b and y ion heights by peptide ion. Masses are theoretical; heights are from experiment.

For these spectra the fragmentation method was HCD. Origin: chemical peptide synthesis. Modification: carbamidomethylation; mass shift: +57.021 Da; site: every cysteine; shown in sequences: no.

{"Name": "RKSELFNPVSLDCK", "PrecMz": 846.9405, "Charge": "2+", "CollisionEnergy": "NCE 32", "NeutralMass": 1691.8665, "data": [[307.1435, 100, "y2"], [1386.7375, 47, "b12"], [875.4734, 47, "b7"], [622.2865, 47, "y5"], [1071.5946, 30, "b9"], [818.4077, 24, "y7"], [422.1704, 24, "y3"], [761.4304, 13, "b6"], [535.2545, 13, "y4"], [1271.7107, 12, "b11"], [486.7667, 11, "b8^2"], [147.1128, 10, "y1"], [1158.6266, 10, "b10"], [693.8724, 9, "b12^2"], [932.4506, 7, "y8"], [536.3009, 6, "b9^2"], [614.3621, 5, "b5"], [501.2780, 5, "b4"], [1079.5190, 4, "y9"]]}

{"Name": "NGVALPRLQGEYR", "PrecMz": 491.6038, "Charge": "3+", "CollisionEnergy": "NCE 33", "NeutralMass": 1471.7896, "data": [[601.8356, 100, "y10^2"], [509.7751, 39, "y8^2"], [338.1823, 20, "y2"], [136.0737, 18, "imm Y"], [566.3171, 17, "y9^2"], [172.0717, 15, "b2"], [679.8806, 14, "y12^2"], [651.3699, 13, "y11^2"], [271.1401, 12, "b3"], [175.1190, 8, "y1"], [765.3890, 3, "y6"], [342.1772, 1, "b4"], [461.2487, 1, "y7^2"]]}

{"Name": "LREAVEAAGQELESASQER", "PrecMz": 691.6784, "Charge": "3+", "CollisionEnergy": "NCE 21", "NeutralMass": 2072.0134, "data": [[677.3213, 100, "y6"], [806.3639, 95, "y7"], [577.7936, 92, "b11^2"], [519.2521, 61, "y4"], [698.8570, 54, "b13^2"], [919.4479, 46, "y8"], [634.3357, 45, "b12^2"], [590.2892, 41, "y5"], [840.4574, 32, "b8"], [769.4203, 29, "b7"], [742.3730, 25, "b14^2"], [513.2723, 24, "b10^2"], [1048.4906, 23, "y9"], [1154.5801, 19, "b11"], [304.1616, 17, "y2"], [432.2201, 16, "y3"], [1025.5375, 14, "b10"], [897.4789, 14, "b9"], [420.7323, 14, "b8^2"], [460.2276, 12, "y8^2"], [698.3832, 12, "b6"], [777.8915, 12, "b15^2"], [569.3406, 9, "b5"], [449.2431, 9, "b9^2"], [588.7782, 9, "y10^2"], [617.2889, 9, "y11^2"], [821.4076, 8, "b16^2"], [175.1190, 8, "y1"], [385.2138, 7, "b7^2"], [524.7489, 7, "y9^2"], [885.4368, 6, "b17^2"], [1233.5706, 5, "y11"], [403.6856, 5, "y7^2"], [652.8075, 5, "y12^2"], [949.9581, 5, "b18^2"], [688.3260, 4, "y13^2"], [1267.6641, 4, "b12"], [1176.5491, 3, "y10"], [470.2722, 3, "b4"], [270.1924, 2, "b2"], [902.4214, 2, "y17^2"], [339.1643, 2, "y6^2"], [752.8474, 2, "y14^2"], [399.2350, 1, "b3"], [1396.7067, 1, "b13"], [1304.6077, 1, "y12"], [802.3815, 1, "y15^2"], [295.6483, 1, "y5^2"]]}

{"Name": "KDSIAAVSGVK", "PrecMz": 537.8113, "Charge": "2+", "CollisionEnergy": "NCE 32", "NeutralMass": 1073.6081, "data": [[946.5204, 100, "y10"], [831.4935, 76, "y9"], [631.3774, 69, "y7"], [147.1128, 68, "y1"], [244.1292, 38, "b2"], [560.3402, 27, "y6"], [390.2347, 25, "y4"], [744.4614, 23, "y8"], [928.5098, 21, "b10"], [829.4414, 18, "b9"], [586.3195, 13, "b6"], [258.1448, 13, "b5^2"], [685.3879, 12, "b7"], [303.2027, 12, "y3"], [489.3031, 10, "y5"], [444.2453, 9, "b4"], [331.1612, 7, "b3"]]}

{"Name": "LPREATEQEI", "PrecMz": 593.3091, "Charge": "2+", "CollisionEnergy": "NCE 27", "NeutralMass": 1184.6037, "data": [[925.4738, 100, "b8"], [797.4152, 78, "b7"], [1054.5164, 48, "b9"], [527.7618, 45, "b9^2"], [463.2405, 45, "b8^2"], [668.3726, 30, "b6"], [132.1019, 24, "y1"], [261.1445, 15, "y2"], [567.3250, 11, "b5"], [1072.5270, 11, "y9"], [399.2112, 9, "b7^2"], [536.7671, 9, "y9^2"], [389.2031, 7, "y3"], [367.2452, 6, "b3"]]}

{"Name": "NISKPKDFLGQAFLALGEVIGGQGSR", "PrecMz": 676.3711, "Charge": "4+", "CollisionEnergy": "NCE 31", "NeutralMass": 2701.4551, "data": [[561.2739, 100, "y6"], [674.3580, 54, "y7"], [815.9512, 29, "b15^2"], [965.5253, 28, "b18^2"], [504.2525, 24, "y5"], [780.4327, 12, "b14^2"], [901.0040, 12, "b17^2"], [337.6826, 11, "y7^2"], [228.1343, 11, "b2"], [872.4932, 10, "b16^2"], [773.4265, 10, "y8"], [723.8906, 9, "b13^2"], [959.4905, 8, "y10"], [1015.0595, 6, "b19^2"], [319.1725, 5, "y3"], [315.1663, 5, "b3"], [650.3564, 4, "b12^2"], [902.4690, 3, "y9"], [447.2310, 3, "y4"], [702.3857, 3, "y14^2"], [443.2613, 3, "b4"], [175.1190, 2, "y1"], [387.2169, 2, "y8^2"], [801.9335, 2, "y16^2"], [1403.7642, 2, "y14"], [601.0051, 2, "b17^3"], [520.6242, 2, "b14^3"], [581.9979, 2, "b16^3"], [1072.5746, 1, "y11"], [1228.6685, 1, "b11"], [677.0421, 1, "b19^3"], [1299.7056, 1, "b12"], [482.9295, 1, "b13^3"], [262.1510, 1, "y2"], [863.4780, 1, "y25^3"], [1446.7739, 1, "b13"], [1043.5884, 1, "b9"], [930.5043, 1, "b8"], [843.4551, 1, "b25^3"], [783.4359, 1, "b7"], [1143.6117, 1, "y12"], [1559.8580, 1, "b14"], [830.4443, 1, "y17^2"], [614.8379, 1, "b11^2"], [644.0193, 1, "b18^3"], [536.7909, 1, "y11^2"], [480.2489, 1, "y10^2"]]}

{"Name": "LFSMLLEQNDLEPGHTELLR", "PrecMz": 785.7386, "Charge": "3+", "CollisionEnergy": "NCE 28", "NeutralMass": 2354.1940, "data": [[922.5105, 100, "y8"], [1048.0281, 89, "y18^2"], [882.4498, 86, "y15^2"], [825.9077, 67, "y14^2"], [261.1598, 61, "b2"], [288.2030, 58, "y2"], [938.9918, 56, "y16^2"], [175.1190, 46, "y1"], [461.7589, 43, "y8^2"], [761.3864, 35, "y13^2"], [348.1918, 35, "b3"], [592.3163, 20, "b5"], [631.3774, 17, "y5"], [1393.7070, 14, "y12"], [479.2323, 13, "b4"], [697.3572, 11, "y12^2"], [530.3297, 10, "y4"]]}